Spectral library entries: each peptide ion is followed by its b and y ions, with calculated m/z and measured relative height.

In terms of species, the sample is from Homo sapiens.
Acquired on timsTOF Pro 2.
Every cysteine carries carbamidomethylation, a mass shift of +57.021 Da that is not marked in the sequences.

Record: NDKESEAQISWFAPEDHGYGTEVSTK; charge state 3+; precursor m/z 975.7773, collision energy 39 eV
335.193 78 y3
358.172 54 b3
487.215 61 b4
539.762 45 y10++
703.289 78 b6
710.323 69 y13++
721.373 32 y7
753.847 45 b13++
774.326 43 b7
819.376 100 y15++
955.931 80 y17++
1012.473 32 y18++
1015.469 27 b9
1112.021 60 y20++
1193.543 39 y11
1220.059 40 y22++
1284.580 69 y23++

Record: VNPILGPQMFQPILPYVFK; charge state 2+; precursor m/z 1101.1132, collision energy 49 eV
311.171 100 b3
393.250 46 y3
424.255 65 b4
537.340 60 b5
556.313 54 y4
594.361 54 b6
653.366 71 y5
691.414 41 b7
766.450 51 y6
879.534 57 y7
950.513 47 b9
976.587 30 y8
1097.581 68 b10
1104.645 43 y9
1225.640 61 b11
1382.754 42 y11
1664.887 49 y14

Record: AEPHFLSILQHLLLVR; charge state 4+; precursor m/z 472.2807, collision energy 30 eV
274.187 54 y2
387.271 96 y3
435.199 47 b4
500.355 100 y4
582.267 44 b5
613.440 26 y5
726.458 48 y12++
750.498 64 y6
794.988 80 y13++
878.557 65 y7
991.641 41 y8
1104.725 46 y9
1191.757 51 y10

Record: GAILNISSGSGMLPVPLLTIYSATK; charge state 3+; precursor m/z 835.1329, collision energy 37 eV
242.150 41 b3
285.150 17 y5++
319.198 18 y3
341.692 41 y6++
355.234 39 b4
406.230 62 y4
469.277 22 b5
553.826 94 y10++
569.293 17 y5
582.361 99 b6
651.887 32 y12++
669.393 21 b7
682.377 60 y6
708.429 35 y13++
756.425 25 b8
773.949 26 y14++
783.425 34 y7
813.446 58 b9
896.509 18 y8
900.479 20 b10
957.500 7 b11
961.519 34 y19++
1009.593 13 y9
1075.082 29 y21++
1088.541 56 b12
1106.646 100 y10
1131.624 21 y22++
1201.625 45 b13
1205.714 21 y11
1298.677 29 b14
1302.767 59 y12
1397.746 19 b15
1415.851 11 y13

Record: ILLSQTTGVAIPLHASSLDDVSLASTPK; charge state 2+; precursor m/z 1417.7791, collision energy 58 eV
432.245 96 y4
503.282 8 y5
616.366 8 y6
703.398 65 y7
757.445 100 b7
913.535 42 b9
1097.656 38 b11
1390.706 48 y14
1444.852 8 b14

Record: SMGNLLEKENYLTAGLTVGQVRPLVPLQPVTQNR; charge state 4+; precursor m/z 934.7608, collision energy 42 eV
390.144 48 b4
417.220 40 y3
503.228 40 b5
526.796 59 y9++
558.771 49 b10++
616.312 30 b6
617.337 32 y5
640.303 66 b11++
696.845 75 b12++
714.389 100 y6
745.355 30 b7
747.369 80 b13++
759.449 70 y13++
782.887 32 b14++
811.398 36 b15++
842.448 19 y7
867.940 97 b16++
873.013 42 y15++
901.523 99 y16++
918.464 87 b17++
951.058 50 y17++
967.998 51 b18++
996.509 13 b19++
1001.581 84 y18++
1052.585 7 y9
1058.124 54 y19++
1086.634 63 y20++
1110.073 75 b21++
1116.535 21 b10
1122.153 76 y21++
1172.677 52 y22++
1188.123 51 b22++
1229.219 32 y23++
1279.599 13 b11
1342.726 30 b25++
1361.790 23 y12

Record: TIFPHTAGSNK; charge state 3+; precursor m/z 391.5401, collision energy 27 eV
261.156 80 y2
348.188 77 y3
349.187 69 b6++
357.680 71 y7++
405.209 94 y4
406.206 100 y8++
413.216 54 b8++
476.246 84 y5
577.294 79 y6
714.353 62 y7
811.406 92 y8

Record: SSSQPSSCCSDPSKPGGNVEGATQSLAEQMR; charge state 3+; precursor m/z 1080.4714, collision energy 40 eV
390.162 67 b4
434.218 43 y3
574.247 53 b6
634.298 49 y5
660.814 36 y12++
834.414 42 y7
872.918 70 y17++
960.397 60 b19++
962.472 64 y8
981.340 78 b9
1024.918 100 b20++
1029.008 47 y20++
1053.429 78 b21++
1063.520 40 y9
1086.521 66 y21++
1130.037 71 y22++
1139.471 74 b23++
1183.399 25 b11
1191.579 29 y11
1210.052 50 y23++
1333.584 53 y25++
1425.626 15 y27++
1495.579 14 b14
1592.632 7 b15